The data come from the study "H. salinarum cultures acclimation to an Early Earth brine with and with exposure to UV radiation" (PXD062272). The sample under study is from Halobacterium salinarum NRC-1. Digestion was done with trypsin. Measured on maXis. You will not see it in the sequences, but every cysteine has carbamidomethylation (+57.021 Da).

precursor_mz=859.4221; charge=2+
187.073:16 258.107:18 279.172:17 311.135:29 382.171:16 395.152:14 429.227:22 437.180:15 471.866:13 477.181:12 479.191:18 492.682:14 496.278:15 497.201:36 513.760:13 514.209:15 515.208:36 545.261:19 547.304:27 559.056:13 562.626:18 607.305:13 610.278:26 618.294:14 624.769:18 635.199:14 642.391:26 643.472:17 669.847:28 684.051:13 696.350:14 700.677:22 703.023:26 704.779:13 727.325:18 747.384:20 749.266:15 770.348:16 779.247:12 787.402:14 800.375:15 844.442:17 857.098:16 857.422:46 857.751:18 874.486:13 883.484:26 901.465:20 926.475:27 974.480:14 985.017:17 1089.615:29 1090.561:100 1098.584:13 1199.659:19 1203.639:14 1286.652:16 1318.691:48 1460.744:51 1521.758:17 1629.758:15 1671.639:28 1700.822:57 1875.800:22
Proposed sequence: EQAADISEIVDAVTEK
Confidence in the match: strong, 90%
Modified residues: none; Calculated monoisotopic mass: 1716.8418 Da; Intensity explained: 28%; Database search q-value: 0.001; Measured neutral mass: 1716.830 Da; Residues the ladder does not order: E1-Q2, A3-D5, S7-E8, I9-D11, A12-K16
Annotation: b2 = 258.107; b3-H2O = 311.135; b4-H2O = 382.171; y8-NH3++ = 429.227; b5-H2O = 497.201; b5 = 515.208; y5 = 547.304; b6-H2O = 610.278; y8 = 874.486; y10 = 1090.561; y11 = 1203.639; y14 = 1460.744